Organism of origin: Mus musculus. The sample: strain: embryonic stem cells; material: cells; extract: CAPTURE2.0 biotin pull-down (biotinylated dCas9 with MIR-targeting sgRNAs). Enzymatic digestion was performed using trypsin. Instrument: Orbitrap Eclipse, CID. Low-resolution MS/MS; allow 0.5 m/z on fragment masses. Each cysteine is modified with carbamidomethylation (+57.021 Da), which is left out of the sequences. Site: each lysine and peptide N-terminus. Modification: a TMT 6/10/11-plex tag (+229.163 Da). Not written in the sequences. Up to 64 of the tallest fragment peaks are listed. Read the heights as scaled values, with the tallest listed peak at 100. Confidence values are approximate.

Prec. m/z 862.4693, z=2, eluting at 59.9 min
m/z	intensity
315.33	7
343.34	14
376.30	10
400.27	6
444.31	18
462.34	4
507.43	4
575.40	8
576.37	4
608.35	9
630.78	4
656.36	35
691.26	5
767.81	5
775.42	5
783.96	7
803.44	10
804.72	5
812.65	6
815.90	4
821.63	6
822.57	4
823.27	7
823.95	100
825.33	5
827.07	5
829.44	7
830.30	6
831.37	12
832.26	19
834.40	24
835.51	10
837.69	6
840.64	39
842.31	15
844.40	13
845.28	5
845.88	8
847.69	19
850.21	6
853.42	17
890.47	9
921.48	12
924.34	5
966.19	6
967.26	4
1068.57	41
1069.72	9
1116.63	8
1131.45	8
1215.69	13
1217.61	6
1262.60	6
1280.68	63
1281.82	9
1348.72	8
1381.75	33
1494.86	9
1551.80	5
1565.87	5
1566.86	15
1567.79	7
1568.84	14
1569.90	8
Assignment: ITPDFSPETMK
Confidence: 99%
PTMs: only the fixed ones; Precursor mass error: -1.6 ppm
Interpreted peaks:
| m/z | ion |
|---|---|
| 376.30 | y1 |
| 507.43 | y2 |
| 608.35 | y3 |
| 834.40 | y5 |
| 921.48 | y6 |
| 1068.57 | y7 |
| 1280.68 | y9 |
| 1381.75 | y10 |
| 691.26 | y10++ |
| 343.34 | b1 |
| 444.31 | b2 |
| 656.36 | b4 |
| 803.44 | b5 |
| 890.47 | b6 |
| 1116.63 | b8 |
| 1217.61 | b9 |
| 1348.72 | b10 |
| 1262.60 | y9-H2O |
| 315.33 | a1 |
| 775.42 | a5 |
| 853.42 | precursor-H2O++ |
| 835.51 | y5 M+1 |
| 1069.72 | y7 M+1 |
| 1281.82 | y9 M+1 |